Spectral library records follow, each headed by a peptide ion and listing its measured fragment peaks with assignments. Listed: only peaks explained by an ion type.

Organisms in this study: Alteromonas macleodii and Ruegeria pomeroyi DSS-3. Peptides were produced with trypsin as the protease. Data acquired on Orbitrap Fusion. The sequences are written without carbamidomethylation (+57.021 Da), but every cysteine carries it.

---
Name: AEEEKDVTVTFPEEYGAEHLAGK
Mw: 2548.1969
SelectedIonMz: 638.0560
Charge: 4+
Mz: [173.092,173.128,199.107,201.087,201.123,204.134,227.102,259.092,275.171,356.144,388.254,434.210,525.313,528.759,593.279,602.289,650.810,654.357,702.293,724.345,782.415,801.361,884.401,902.410,945.477,1001.474,1074.519,1084.514,1203.563,1300.615]
I: [361,145,439,382,106,236,572,113,307,459,156,350,211,88,92,107,999,110,193,160,397,243,340,317,355,114,323,128,191,237]
assignment: ["a2","internal VT-CO","internal PE-CO","b2","internal VT","y2","internal PE","internal EE","y3","internal PEE","y4","y12+++","y5","y10-H2O++","y11-H2O++","y11++","y12++","y6","b6","y13++","y8","b7","b15++","b8","y9","b9","y10","b10-H2O","y11","y12"]
Reliability: 0.99

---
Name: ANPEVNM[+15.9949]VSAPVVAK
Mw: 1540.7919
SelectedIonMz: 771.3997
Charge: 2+
Mz: [169.060,169.134,186.087,197.128,199.108,200.139,218.149,227.102,255.145,262.085,296.196,317.218,326.171,367.232,395.154,412.182,440.211,513.337,584.372,587.250,646.860,671.406,678.862,853.515,917.510,967.554,1031.555,1130.623]
I: [132,82,255,100,382,60,396,999,67,87,74,288,396,71,100,248,220,576,96,80,279,489,784,95,86,255,270,115]
assignment: ["b2-NH3","internal PV-CO","b2","internal PV","internal PE-CO","y2-H2O","y2","internal PE","a3","internal NM[+15.9949]","internal PVV","y3","internal PEV","internal APVV","b4-NH3","b4","internal NPEV","y5","y6","internal PEVNM[+15.9949]","y13-CH4SO++","y7","y13++","y9-CH4SO","y9","y10-CH4SO","y10","y11"]
Reliability: 0.99

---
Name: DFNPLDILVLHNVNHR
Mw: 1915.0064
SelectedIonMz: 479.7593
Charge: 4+
Mz: [158.092,175.118,183.150,185.165,199.181,201.123,211.143,213.159,227.175,229.118,235.107,251.150,263.102,326.171,342.202,377.145,388.698,426.219,441.267,445.241,474.197,494.773,525.289,551.315,639.329,665.368,776.385,889.473]
I: [50,423,244,140,43,209,46,61,87,215,999,75,203,320,247,148,487,85,54,221,72,261,160,283,512,365,422,262]
assignment: ["y1-NH3","y1","internal PL-CO","internal LV-CO","internal IL-CO","internal LD-CO","internal PL","internal LV","internal IL","internal LD","a2","internal LH","b2","internal PLD","internal LDI","b3","y6++","y3","internal DILV","y7++","b4","y8++","y4","y9++","y5","y11++","y6","y7"]
Reliability: 0.99

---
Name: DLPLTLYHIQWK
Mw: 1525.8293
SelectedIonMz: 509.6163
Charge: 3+
Mz: [159.091,183.149,187.144,201.123,211.144,215.139,229.118,294.181,301.129,312.191,333.192,356.200,379.208,414.213,425.276,433.580,437.732,443.240,444.224,461.250,494.274,515.260,544.797,574.334,601.341,649.865,711.392,725.395,874.455,987.541,1088.586]
I: [75,399,124,999,163,93,83,64,52,117,123,43,36,67,32,86,70,63,74,74,40,52,112,122,75,43,137,42,147,60,119]
assignment: ["Imm-W","internal LP-CO","internal LT-CO","a2","internal LP","internal LT","b2","internal PLT-H2O","internal YH","internal PLT","y2","y5++","internal HIQ","internal LYH","internal LPLT","y10+++","y6++","y3-H2O","y3-NH3","y3","y7++","internal TLYH","y8++","y4","y9++","y10++","y5","internal PLTLYH","y6","y7","y8"]
Reliability: 0.99

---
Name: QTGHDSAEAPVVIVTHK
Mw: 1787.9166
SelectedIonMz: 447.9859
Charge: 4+
Mz: [169.133,185.164,197.128,201.087,213.159,239.113,266.160,284.171,296.196,385.218,404.664,413.669,440.182,484.287,497.714,522.195,597.370,609.225,696.438,780.409,809.306,826.331,879.357,880.347,897.367]
I: [598,909,394,236,368,582,481,771,196,833,470,362,999,872,218,306,954,377,792,250,609,237,349,644,651]
assignment: ["internal PV-CO","internal VI-CO","internal PV","internal AE","internal VI","internal TH","y2-H2O","y2","internal PVV","y3","b8-H2O++","b8++","b9-H2O++","y4","b10++","b5-NH3","y5","b6-NH3","y6","y15++","b8-NH3","b8","b9-H2O","b9-NH3","b9"]
Reliability: 0.99